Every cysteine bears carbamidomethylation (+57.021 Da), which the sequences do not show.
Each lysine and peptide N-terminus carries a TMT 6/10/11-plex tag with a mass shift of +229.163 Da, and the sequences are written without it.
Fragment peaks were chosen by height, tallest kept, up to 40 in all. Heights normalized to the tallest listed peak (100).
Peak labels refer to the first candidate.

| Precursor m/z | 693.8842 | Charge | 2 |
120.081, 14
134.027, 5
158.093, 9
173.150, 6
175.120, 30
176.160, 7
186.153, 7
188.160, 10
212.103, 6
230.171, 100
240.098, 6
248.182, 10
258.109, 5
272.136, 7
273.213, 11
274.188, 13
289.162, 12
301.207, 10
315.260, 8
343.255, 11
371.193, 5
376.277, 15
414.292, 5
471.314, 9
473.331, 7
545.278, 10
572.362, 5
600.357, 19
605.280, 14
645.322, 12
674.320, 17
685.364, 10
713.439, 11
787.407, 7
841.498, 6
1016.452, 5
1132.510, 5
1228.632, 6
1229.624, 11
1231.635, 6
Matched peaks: 175.120 = y1 +R, 289.162 = y2 +N, 674.320 = y5 +QQE, 787.407 = y6 +L, 343.255 = b1 +L, 471.314 = b2 +Q, 600.357 = b3 +E, 713.439 = b4 +L, 841.498 = b5 +Q, 158.093 = y1-NH3, 272.136 = y2-NH3, 315.260 = a1, 572.362 = a3, 685.364 = precursor-NH3^2+, 371.193 = int QEL, 230.171 = cleaved tag
Proposed peptide: LQELQQENR
Chance of being right: 99%
Runners-up: none close
Molecular formula: C55[13C]4H100N17[15N]O20
Precursor mass error: +5.2 ppm
Share of listed intensity explained: 56%
Bonds covered: 7 of 8
Observed mass: 1385.754 Da

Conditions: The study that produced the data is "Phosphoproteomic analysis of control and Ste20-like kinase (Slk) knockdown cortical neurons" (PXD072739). The sample was taken from Mus musculus. The sample: material: cultured cortical neurons; time: 14-15 days in vitro; medium: Basal Medium Eagle with B-27, FBS, glucose, L-glutamine; extract: phosphopeptide enrichment; mixed conditions: control vector (channels 126-128C) and Slk knockdown shRNA (channels 129N-131). Proteins were cut into peptides with trypsin. Mass spectrometer: Q Exactive. Fragmentation method: HCD.